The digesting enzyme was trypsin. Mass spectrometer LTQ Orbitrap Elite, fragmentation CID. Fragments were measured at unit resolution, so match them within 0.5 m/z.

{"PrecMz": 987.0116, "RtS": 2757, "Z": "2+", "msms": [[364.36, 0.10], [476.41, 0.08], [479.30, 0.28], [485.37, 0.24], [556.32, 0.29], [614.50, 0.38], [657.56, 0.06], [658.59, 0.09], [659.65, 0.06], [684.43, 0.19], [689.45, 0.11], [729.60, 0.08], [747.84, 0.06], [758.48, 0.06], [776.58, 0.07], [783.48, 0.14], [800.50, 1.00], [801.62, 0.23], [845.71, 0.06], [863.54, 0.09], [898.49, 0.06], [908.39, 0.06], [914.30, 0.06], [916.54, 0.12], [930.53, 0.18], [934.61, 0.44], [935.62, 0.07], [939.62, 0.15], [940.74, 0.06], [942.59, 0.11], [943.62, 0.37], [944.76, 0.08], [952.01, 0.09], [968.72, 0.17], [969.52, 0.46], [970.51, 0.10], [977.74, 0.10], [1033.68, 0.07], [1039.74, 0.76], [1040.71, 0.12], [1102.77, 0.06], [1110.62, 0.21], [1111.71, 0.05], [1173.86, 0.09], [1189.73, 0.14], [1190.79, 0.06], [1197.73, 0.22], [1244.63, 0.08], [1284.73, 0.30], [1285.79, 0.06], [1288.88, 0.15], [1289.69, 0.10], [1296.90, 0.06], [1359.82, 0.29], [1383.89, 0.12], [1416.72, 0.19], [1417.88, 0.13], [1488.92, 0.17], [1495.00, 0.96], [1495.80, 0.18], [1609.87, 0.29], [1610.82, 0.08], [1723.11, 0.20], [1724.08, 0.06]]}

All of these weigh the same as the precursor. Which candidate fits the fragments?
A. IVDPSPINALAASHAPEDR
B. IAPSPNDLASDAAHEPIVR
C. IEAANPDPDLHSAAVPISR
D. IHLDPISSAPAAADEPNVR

D, IHLDPISSAPAAADEPNVR.

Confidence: 0.99
Assignments:
364.36: b3
479.30: b4
485.37: y4
614.50: y5
689.45: b6
729.60: y6
758.48: b7-H2O
776.58: b7
783.48: y7-NH3
800.50: y7
801.62: y7 isotope
845.71: b8-H2O
863.54: b8
916.54: b9-H2O
930.53: y18^2
934.61: b9
935.62: b9 isotope
942.59: y9
1039.74: y10
1040.71: y10 isotope
1102.77: b11
1110.62: y11
1111.71: y11 isotope
1173.86: b12
1197.73: y12
1244.63: b13
1284.73: y13
1285.79: y13 isotope
1359.82: b14
1488.92: b15
1495.00: y15
1495.80: y15 isotope
1609.87: y16
1610.82: y16 isotope
1723.11: y17
1724.08: y17 isotope